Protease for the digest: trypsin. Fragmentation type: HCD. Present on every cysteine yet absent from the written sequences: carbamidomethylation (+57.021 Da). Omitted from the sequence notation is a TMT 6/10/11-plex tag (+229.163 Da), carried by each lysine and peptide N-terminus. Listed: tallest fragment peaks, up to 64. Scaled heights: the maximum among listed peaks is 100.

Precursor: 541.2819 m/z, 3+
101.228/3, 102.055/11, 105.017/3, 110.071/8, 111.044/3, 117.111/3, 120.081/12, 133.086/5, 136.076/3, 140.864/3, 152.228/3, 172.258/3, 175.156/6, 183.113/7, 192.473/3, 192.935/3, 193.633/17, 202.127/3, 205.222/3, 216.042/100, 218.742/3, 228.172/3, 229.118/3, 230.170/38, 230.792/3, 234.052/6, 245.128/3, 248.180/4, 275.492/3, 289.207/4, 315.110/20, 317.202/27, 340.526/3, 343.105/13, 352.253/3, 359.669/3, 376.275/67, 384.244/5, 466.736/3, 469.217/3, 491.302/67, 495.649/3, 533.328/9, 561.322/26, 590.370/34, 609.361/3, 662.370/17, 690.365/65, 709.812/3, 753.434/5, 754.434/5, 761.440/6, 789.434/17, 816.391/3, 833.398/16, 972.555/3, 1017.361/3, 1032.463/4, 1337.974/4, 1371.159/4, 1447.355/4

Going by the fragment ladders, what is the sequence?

From precursor m/z 541.2819 and charge 3+, the neutral mass comes to 1620.824 Da.

y-ion series, C-terminus onward, starting at 19.018 (water plus a proton):
y1 376.275: +357.257 = K(+229.16)
y2 491.302: +115.027 = D
y3 590.370: +99.068 = V
y4 833.398: +243.028 = Y(+79.97)
Last y -> MH+ (whole peptide): 788.43 = a gap (residues unknown)

The b ladder begins at 1.007 (a proton) and is read from the N-terminus:
b1 317.202: +316.195 = S with the terminal +229.16
b3 561.322: +244.120 = a gap that may be F + P, or L/I + M (this step gives no order)
b4 690.365: +129.043 = E
b5 789.434: +99.069 = V
b6 1032.463: +243.029 = Y(+79.97)
Step from the final b ion to the whole peptide (MH+ - H2O): 571.36 = a gap (residues unknown)

These steps get as far as S(244.120 Da)EVY(ph)VDK, leaving the gaps open.

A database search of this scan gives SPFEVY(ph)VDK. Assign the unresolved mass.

244.120 = PF (calculated 244.121)
The peptide's calculated mass is 1620.821 Da.

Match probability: 0.99
Annotated peaks: {"y(1)+": 376.275, "y(2)+": 491.302, "y(3)+": 590.370, "y(4)+": 833.398, "y(5)++": 466.736, "b(1)+": 317.202, "b(3)+": 561.322, "b(4)+": 690.365, "b(5)+": 789.434, "b(6)+": 1032.463, "a(1)+": 289.207, "a(3)+": 533.328, "a(4)+": 662.370, "a(5)+": 761.440, "int EV": 229.118, "int PF": 245.128, "int VY(ph)-CO": 315.110, "int VY(ph)": 343.105, "Imm-E": 102.055, "Imm-F": 120.081, "Imm-Y": 136.076, "Imm-Y(ph)": 216.042, "tag ion": 230.170}